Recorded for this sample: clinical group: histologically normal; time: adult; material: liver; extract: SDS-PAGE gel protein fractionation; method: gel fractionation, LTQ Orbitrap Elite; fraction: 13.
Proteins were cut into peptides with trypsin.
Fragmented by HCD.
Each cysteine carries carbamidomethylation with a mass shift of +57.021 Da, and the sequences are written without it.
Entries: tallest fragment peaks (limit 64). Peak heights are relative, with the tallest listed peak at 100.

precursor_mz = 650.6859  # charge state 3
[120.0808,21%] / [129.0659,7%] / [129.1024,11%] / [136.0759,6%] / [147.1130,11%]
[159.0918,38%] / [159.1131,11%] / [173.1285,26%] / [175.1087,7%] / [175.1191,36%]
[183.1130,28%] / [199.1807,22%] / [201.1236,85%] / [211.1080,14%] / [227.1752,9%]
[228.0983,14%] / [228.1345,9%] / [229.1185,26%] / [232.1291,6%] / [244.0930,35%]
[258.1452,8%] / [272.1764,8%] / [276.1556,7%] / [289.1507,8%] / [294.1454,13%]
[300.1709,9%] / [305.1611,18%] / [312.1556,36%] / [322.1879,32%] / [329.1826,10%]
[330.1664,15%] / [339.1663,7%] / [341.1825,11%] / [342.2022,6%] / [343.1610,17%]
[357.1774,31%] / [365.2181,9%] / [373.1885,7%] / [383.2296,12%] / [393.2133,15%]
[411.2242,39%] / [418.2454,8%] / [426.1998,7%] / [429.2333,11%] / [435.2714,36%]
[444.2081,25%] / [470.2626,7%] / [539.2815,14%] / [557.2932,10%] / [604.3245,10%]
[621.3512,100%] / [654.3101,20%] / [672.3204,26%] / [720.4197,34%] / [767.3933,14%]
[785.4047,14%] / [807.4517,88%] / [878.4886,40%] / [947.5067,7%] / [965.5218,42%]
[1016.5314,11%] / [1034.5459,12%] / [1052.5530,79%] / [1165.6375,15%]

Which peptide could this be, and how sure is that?
EVTVQDLLSSASVWLFR, near certain

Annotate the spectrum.
175.1191 is y1 | 322.1879 is y2 | 435.2714 is y3 | 621.3512 is y4 | 720.4197 is y5 | 807.4517 is y6 | 878.4886 is y7 | 965.5218 is y8 | 1052.5530 is y9 | 1165.6375 is y10 | 229.1185 is b2 | 330.1664 is b3 | 429.2333 is b4 | 557.2932 is b5 | 672.3204 is b6 | 785.4047 is b7 | 305.1611 is y2-NH3 | 418.2454 is y3-NH3 | 604.3245 is y4-NH3 | 947.5067 is y8-H2O | 1034.5459 is y9-H2O | 211.1080 is b2-H2O | 312.1556 is b3-H2O | 411.2242 is b4-H2O | 539.2815 is b5-H2O | 654.3101 is b6-H2O | 767.3933 is b7-H2O | 201.1236 is a2 | 199.1807 is int. LL-CO | 227.1752 is int. LL | 228.1345 is int. VQ | 244.0930 is int. QD | 258.1452 is int. ASV | 272.1764 is int. WL-CO | 300.1709 is int. WL | 329.1826 is int. TVQ | 342.2022 is int. DLL | 343.1610 is int. VQD | 357.1774 is int. QDL | 373.1885 is int. SVW | 444.2081 is int. TVQD | 470.2626 is int. QDLL | 120.0808 is F immonium | 159.0918 is W immonium